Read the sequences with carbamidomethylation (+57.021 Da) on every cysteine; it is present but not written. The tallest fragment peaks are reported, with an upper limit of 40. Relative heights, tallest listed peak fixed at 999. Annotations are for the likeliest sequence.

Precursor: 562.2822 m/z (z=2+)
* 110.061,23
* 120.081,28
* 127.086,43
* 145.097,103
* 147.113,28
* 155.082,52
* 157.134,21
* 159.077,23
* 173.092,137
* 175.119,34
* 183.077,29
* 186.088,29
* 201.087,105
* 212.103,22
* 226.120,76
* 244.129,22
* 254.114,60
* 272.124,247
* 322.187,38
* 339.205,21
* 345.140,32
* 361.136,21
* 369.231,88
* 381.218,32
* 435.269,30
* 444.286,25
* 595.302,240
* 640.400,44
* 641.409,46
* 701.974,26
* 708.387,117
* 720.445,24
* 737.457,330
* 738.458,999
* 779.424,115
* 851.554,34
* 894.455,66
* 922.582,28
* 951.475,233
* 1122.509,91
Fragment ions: 595.302 [y4+] | 951.475 [y8+] | 173.092 [b2+] | 708.387 [y5+] | 779.424 [y6+] | 145.097 [a2+] | 894.455 [y7+] | 155.082 [b2-H2O+] | 322.187 [y2+] | 175.119 [y1+] | 345.140 [b4+] | 435.269 [y3+] | 120.081 [Imm-F] | 212.103 [b3-H2O+]
Suggested sequence: ATGDAICIFR (very high)
Modified residues: only the fixed ones
Calculated mass: 1122.5492 Da
Error: +0.6 ppm
Bonds covered: 8 of 9
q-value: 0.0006
Species: Homo sapiens
Observed mass: 1122.550 Da
Peptide ends: one end was not made by the enzyme
Residues the ladder does not order: A1-T2

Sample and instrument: Biological source: Homo sapiens. The study asks how the ubiquitin ligase adaptor SPOP modifies ZMYND8 in clear cell renal cell carcinoma and drives mTOR inhibitor resistance. For this dataset, tagged ZMYND8 was co-expressed with ubiquitin and SPOP in 293T cells and immunopurified (anti-HA or anti-Flag) to map ubiquitination sites. Experimental condition: strain: HEK293T; material: cell lysate immunoprecipitate; genotype: overexpression of tagged ZMYND8, ubiquitin and SPOP. Proteolytic enzyme: trypsin. The mass spectrometer used for acquisition was LTQ Orbitrap Elite. Fragment peaks have been charge-reduced to 1+ wherever their charge could be determined.